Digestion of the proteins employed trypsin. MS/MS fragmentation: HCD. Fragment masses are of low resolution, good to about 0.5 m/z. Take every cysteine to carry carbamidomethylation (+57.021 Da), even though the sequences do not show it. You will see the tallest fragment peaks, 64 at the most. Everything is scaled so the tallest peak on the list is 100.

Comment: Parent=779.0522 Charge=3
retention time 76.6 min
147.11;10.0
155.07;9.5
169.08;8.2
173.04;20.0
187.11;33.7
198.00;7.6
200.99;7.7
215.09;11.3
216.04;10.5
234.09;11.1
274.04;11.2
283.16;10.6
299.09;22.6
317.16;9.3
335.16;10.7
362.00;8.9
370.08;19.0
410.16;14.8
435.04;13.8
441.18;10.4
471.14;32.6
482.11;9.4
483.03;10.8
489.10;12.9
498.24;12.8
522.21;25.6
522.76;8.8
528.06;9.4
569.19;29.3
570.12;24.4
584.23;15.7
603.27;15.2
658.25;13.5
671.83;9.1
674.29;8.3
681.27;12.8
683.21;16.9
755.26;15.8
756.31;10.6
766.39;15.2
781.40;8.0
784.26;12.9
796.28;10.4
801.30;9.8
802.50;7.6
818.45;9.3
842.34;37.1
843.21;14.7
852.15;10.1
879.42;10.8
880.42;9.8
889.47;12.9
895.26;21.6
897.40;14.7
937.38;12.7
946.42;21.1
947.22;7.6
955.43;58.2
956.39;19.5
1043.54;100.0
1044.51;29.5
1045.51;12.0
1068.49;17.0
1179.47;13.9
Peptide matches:
1. DVFCCNVGNLLPGSQAELTLK (99%)
Chemical formula: C100H163N27O33S2
Calculated monoisotopic mass: 2334.1348 Da
Share of listed intensity explained: 29%
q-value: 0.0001
Stretches of unproven order: D1-V2, F3-N6, G8-L10, S14-Q15, E17-L20
Labelled peaks:
147.11;10.0 <y1>
155.07;9.5 <none>
169.08;8.2 <none>
173.04;20.0 <none>
187.11;33.7 <a2>
198.00;7.6 <b2-NH3>
200.99;7.7 <none>
215.09;11.3 <b2>
216.04;10.5 <none>
234.09;11.1 <none>
274.04;11.2 <none>
283.16;10.6 <none>
299.09;22.6 <none>
317.16;9.3 <none>
335.16;10.7 <none>
362.00;8.9 <none>
370.08;19.0 <none>
410.16;14.8 <none>
435.04;13.8 <none>
441.18;10.4 <none>
471.14;32.6 <none>
482.11;9.4 <none>
483.03;10.8 <none>
489.10;12.9 <none>
498.24;12.8 <none>
522.21;25.6 <none>
522.76;8.8 <y10 2+>
528.06;9.4 <none>
569.19;29.3 <none>
570.12;24.4 <none>
584.23;15.7 <none>
603.27;15.2 <y5>
658.25;13.5 <none>
671.83;9.1 <none>
674.29;8.3 <y6>
681.27;12.8 <none>
683.21;16.9 <none>
755.26;15.8 <none>
756.31;10.6 <none>
766.39;15.2 <none>
781.40;8.0 <none>
784.26;12.9 <none>
796.28;10.4 <b6>
801.30;9.8 <none>
802.50;7.6 <none>
818.45;9.3 <none>
842.34;37.1 <none>
843.21;14.7 <none>
852.15;10.1 <none>
879.42;10.8 <none>
880.42;9.8 <none>
889.47;12.9 <y8>
895.26;21.6 <b7>
897.40;14.7 <none>
937.38;12.7 <none>
946.42;21.1 <y9>
947.22;7.6 <none>
955.43;58.2 <none>
956.39;19.5 <none>
1043.54;100.0 <y10>
1044.51;29.5 <y10 iso1>
1045.51;12.0 <none>
1068.49;17.0 <none>
1179.47;13.9 <b10>